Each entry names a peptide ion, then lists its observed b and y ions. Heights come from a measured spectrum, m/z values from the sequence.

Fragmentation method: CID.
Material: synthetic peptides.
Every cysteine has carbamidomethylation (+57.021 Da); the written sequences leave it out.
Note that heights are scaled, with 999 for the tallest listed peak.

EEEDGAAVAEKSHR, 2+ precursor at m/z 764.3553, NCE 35
312.18	58	y_2
388.14	14	b_3
399.21	232	y_3
413.73	43	y_7++
449.25	29	y_8++
484.77	72	y_9++
503.16	29	b_4
513.28	956	y_10++
527.30	348	y_4
570.79	232	y_11++
631.22	29	b_6
635.31	405	y_12++
656.35	319	y_5
699.83	188	y_13++
702.26	101	b_7
727.38	999	y_6
801.33	72	b_8
826.45	434	y_7
872.36	29	b_9
897.49	521	y_8
968.53	87	y_9
1001.41	72	b_10
1025.55	362	y_10
1129.50	29	b_11
1140.58	72	y_11
1216.53	29	b_12
1269.62	29	y_12
1353.59	101	b_13

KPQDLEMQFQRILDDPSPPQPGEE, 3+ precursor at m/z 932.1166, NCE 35
431.18	210	y_4
656.29	20	y_6
701.35	30	b_11++
753.34	300	y_7
757.89	40	b_12++
814.43	120	b_13++
871.95	190	b_14++
912.94	10	y_16++
977.99	20	b_16++
1021.50	470	b_17++
1052.45	60	y_10
1070.03	30	b_18++
1118.56	20	b_19++
1167.48	30	y_11
1182.59	999	b_20++
1259.62	10	b_22++

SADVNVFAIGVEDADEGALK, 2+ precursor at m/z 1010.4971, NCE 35
373.17	20	b_4
388.26	10	y_4
487.21	20	b_5
517.30	30	y_5
523.75	20	y_10++
586.28	80	b_6
608.81	10	y_12++
632.33	30	y_6
644.33	20	y_13++
703.36	40	y_7
717.86	20	y_14++
733.35	60	b_7
804.39	100	b_8
818.39	120	y_8
873.95	20	y_17++
917.47	290	b_9
947.43	240	y_9
966.98	10	y_19++
974.49	70	b_10
1046.50	150	y_10
1073.56	90	b_11
1103.52	999	y_11
1202.61	40	b_12
1216.61	240	y_12
1287.64	210	y_13
1317.63	10	b_13
1388.67	20	b_14
1434.71	290	y_14
1503.70	20	b_15
1533.78	40	y_15
1632.74	20	b_16
1647.82	50	y_16
1873.88	10	b_19

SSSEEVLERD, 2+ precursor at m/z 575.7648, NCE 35
175.07	10	b_2
262.10	30	b_3
290.15	130	y_2
391.15	40	b_4
419.19	240	y_3
445.22	70	y_7++
488.73	110	y_8++
509.25	999	b_9++
520.19	80	b_5
532.27	330	y_4
619.26	90	b_6
631.34	190	y_5
732.34	110	b_7
760.38	110	y_6
861.38	70	b_8
889.43	70	y_7
976.46	80	y_8
1017.48	30	b_9

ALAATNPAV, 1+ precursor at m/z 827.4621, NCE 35
256.17	30	b_3
286.18	200	y_3
327.20	50	b_4
400.22	240	y_4
428.25	50	b_5
501.27	110	y_5
542.29	999	b_6
572.30	150	y_6
639.35	120	b_7
643.34	360	y_7
710.38	370	b_8